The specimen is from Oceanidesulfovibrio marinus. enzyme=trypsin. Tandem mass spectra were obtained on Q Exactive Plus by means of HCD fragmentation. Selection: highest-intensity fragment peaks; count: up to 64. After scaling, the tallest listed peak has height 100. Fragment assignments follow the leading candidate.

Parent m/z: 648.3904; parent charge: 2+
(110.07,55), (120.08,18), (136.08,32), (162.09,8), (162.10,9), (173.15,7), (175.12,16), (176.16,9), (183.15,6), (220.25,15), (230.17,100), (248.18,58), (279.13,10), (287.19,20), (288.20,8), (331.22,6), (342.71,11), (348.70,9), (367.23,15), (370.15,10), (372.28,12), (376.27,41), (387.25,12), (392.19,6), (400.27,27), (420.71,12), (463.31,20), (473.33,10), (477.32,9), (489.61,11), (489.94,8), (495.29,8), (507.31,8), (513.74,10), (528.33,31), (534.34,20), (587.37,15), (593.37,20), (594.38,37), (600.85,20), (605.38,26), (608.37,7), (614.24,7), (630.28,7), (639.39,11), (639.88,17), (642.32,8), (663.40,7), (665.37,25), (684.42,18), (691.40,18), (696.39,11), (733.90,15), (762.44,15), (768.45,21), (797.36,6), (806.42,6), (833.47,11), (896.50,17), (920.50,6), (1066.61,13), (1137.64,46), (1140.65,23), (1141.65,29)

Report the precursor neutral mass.
1294.766 Da, calculated as (m/z − 1.00728) × 2.

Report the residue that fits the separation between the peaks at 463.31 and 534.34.
The gap is 71.03, which matches alanine (A), residue mass 71.04.

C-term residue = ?
Lysine, written K.

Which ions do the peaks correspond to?
- y1 +K[TMT6plex], 376.27
- y2 +S, 463.31
- y3 +A, 534.34
- y4 +A, 605.38
- y5 +Y, 768.45
- y6 +Q, 896.50
- b1 +[TMT6plex]-G, 287.19
- b2 +L, 400.27
- b3 +Q, 528.33
- b4 +Y, 691.40
- b5 +A, 762.44
- b6 +A, 833.47
- b7 +S, 920.50
- y4-H2O, 587.37
- a2, 372.28
- a4, 663.40
- prec-H2O++, 639.39
- prec-NH3++, 639.88
- Y immonium, 136.08
- tag ion, 230.17

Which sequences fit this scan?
{"[TMT6plex]-GLQYAASK[TMT6plex]": "very high"}

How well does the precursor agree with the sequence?
That is an error of +0.9 ppm, since the calculated m/z is 648.3898.

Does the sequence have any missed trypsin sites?
Zero missed sites.